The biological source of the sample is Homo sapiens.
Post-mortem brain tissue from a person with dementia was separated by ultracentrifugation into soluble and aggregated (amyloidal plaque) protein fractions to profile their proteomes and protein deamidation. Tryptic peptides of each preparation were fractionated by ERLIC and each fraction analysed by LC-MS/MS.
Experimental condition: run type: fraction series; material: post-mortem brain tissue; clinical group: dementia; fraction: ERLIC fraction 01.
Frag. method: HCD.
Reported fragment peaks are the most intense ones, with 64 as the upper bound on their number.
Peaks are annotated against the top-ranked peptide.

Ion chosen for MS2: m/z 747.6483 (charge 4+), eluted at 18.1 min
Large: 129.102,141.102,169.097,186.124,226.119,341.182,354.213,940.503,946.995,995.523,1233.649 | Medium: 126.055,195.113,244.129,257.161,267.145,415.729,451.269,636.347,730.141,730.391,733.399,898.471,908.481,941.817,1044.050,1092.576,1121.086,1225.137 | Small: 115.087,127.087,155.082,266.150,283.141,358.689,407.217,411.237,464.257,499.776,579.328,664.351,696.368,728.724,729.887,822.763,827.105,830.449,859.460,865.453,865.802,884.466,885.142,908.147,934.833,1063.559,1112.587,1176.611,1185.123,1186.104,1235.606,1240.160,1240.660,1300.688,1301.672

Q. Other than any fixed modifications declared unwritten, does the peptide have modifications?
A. Nope.

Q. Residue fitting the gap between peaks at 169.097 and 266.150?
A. Gap of 97.053 observed, consistent with residue mass 97.053 for proline (P).

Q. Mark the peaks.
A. 141.102 = a2 | 169.097 = b2 | 1233.649 = y24^2 | 940.503 = y28^3 | 354.213 = internal KPQ | 186.124 = internal GK | 341.182 = y3 | 226.119 = y2-H2O | 946.995 = y18^2 | 995.523 = y19^2 | 1044.050 = y20^2 | 1092.576 = y21^2 | 1121.086 = y22^2 | 898.471 = y17^2 | 244.129 = y2 | 257.161 = internal AGK | 730.391 = b8-NH3 | 636.347 = b14-H2O^2 | 451.269 = internal PPAGK | 730.141 = y29^4 isotope | 1225.137 = y24-NH3^2 | 908.481 = y27^3 isotope | 195.113 = internal PP | 822.763 = y24^3 | 155.082 = internal GP | 266.150 = b3 | 127.087 = internal GP-CO | 283.141 = internal PQG | 579.328 = internal PAGKPQ | 1185.123 = y23^2 | 1300.688 = y12 | 729.887 = y29^4 | 728.724 = y21^3 | 1176.611 = y23-NH3^2 | 884.466 = y26^3 | 908.147 = y27^3 | 696.368 = y20^3 | 499.776 = b11^2 | 411.237 = internal GKPQ

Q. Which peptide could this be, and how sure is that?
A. APPAGKPQGPPPPPQGGRPPRPAQGQQPPQ
Match confidence: 99%
Not ruled out: -